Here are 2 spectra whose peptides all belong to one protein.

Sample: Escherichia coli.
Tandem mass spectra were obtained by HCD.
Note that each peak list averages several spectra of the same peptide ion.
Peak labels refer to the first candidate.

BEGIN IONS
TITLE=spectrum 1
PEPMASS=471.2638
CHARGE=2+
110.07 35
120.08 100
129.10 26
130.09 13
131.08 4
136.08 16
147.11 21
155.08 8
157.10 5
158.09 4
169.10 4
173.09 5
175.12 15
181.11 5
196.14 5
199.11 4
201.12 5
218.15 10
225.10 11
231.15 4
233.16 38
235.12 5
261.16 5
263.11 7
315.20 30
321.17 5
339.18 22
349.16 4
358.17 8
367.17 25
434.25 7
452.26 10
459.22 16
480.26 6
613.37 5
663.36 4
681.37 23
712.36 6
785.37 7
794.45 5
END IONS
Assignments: 120.08 = immonium F, 233.16 = a2, 110.07 = immonium H, 315.20 = y3, 129.10 = y1-H2O, 367.17 = GTAH internal, 681.37 = y7, 147.11 = y1, 130.09 = y1-NH3, 452.26 = y4, 218.15 = y2, 155.08 = TA-H2O internal, 434.25 = y4-H2O, 235.12 = HP internal, 201.12 = y2-NH3, 794.45 = y8, 261.16 = b2, 173.09 = TA internal, 169.10 = PA internal, 663.36 = y7-H2O
Rank 1: FLGTAHPAK (99%)

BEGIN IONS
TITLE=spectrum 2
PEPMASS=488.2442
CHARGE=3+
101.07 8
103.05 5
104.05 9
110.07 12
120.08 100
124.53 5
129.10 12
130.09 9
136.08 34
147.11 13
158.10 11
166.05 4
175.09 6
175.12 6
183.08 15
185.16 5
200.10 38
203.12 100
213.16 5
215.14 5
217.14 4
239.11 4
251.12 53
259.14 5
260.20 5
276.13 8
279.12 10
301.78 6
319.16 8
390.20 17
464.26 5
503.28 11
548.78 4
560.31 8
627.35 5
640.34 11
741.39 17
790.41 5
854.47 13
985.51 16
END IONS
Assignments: 120.08 = immonium F, 251.12 = a2, 200.10 = AQ internal, 741.39 = y7, 390.20 = y4, 985.51 = y9, 147.11 = y1, 854.47 = y8, 110.07 = immonium H, 129.10 = y1-H2O, 640.34 = y6, 503.28 = y5, 279.12 = b2, 104.05 = immonium M, 130.09 = y1-NH3, 101.07 = immonium Q, 319.16 = y3, 215.14 = LT internal, 239.11 = TH internal, 548.78 = y10-NH3++
Rank 1: FMAQMLTHIAGDK (99%)

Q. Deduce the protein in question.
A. Threonine synthase (thrC, P00934).

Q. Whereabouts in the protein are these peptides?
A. FMAQMLTHIAGDK (113-125), FLGTAHPAK (373-381).

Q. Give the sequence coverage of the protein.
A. 5%, that is 22 of 428 residues.